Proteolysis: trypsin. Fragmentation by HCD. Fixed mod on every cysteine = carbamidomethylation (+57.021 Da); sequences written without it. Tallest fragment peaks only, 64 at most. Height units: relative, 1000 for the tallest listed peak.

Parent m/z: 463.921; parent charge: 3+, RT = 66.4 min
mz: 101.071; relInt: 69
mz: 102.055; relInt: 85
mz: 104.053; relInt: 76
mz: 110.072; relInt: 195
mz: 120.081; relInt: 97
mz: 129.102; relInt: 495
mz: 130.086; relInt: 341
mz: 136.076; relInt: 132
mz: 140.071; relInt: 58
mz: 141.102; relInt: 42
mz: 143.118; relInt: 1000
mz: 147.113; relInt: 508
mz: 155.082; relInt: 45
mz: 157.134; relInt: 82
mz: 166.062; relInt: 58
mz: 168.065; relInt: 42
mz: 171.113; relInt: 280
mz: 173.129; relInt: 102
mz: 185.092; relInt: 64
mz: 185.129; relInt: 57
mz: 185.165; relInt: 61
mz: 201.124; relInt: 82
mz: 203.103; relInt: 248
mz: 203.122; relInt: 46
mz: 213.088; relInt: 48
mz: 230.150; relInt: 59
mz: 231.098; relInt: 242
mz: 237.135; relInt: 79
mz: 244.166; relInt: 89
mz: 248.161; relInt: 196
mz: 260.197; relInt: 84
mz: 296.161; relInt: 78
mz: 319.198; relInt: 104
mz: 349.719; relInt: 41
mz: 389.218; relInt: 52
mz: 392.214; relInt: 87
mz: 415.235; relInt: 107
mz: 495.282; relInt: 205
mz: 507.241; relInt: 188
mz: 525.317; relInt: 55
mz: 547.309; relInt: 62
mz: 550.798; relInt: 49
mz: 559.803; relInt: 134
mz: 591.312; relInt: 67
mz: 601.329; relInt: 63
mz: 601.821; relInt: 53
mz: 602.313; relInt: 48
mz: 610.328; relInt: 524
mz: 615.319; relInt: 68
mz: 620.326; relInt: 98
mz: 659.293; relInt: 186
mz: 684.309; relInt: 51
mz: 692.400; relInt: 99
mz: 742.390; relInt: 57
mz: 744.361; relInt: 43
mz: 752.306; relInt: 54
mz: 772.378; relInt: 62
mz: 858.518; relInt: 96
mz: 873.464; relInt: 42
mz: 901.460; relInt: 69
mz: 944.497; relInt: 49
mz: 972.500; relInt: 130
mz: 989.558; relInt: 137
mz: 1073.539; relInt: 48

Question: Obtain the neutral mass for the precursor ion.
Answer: The calculation (m/z − 1.00728) × 3 returns 1388.741 Da.

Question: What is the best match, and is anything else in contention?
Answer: AVTEMNGRIVATK (99%)

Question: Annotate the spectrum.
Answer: immonium E at 102.055 | immonium M at 104.053 | y1-H2O at 129.102 | y1-NH3 at 130.086 | a2 at 143.118 | y1 at 147.113 | b2 at 171.113 | y4-NH3++ at 201.124 | internal TE-CO at 203.103 | internal TE-H2O at 213.088 | y2-H2O at 230.150 | internal TE at 231.098 | a3 at 244.166 | y2 at 248.161 | y3 at 319.198 | y9++ at 495.282 | y10-H2O++ at 550.798 | y10++ at 559.803 | y11++ at 610.328 | y8 at 858.518 | a9 at 944.497 | b9 at 972.500 | y9 at 989.558